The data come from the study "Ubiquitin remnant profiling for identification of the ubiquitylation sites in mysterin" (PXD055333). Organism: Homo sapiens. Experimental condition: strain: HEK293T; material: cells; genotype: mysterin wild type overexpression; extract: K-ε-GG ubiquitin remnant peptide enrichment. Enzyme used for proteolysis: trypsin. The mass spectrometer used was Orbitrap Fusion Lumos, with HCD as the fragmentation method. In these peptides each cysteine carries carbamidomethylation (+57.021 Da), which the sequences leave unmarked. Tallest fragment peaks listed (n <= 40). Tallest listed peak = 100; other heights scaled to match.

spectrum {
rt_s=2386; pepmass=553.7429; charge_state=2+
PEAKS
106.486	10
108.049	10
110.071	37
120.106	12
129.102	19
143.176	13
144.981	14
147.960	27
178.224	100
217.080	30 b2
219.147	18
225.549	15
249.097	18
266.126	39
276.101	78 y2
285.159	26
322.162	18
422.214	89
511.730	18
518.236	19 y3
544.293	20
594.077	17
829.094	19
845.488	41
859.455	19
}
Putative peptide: TDASDVK[+114.0429]PC [90%]
Modified residues: a diglycine remnant of ubiquitin on K7; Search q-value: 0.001; From protein: Beta-2-glycoprotein 1 (APOH, P02749); Position in protein: 337-345; Species: Homo sapiens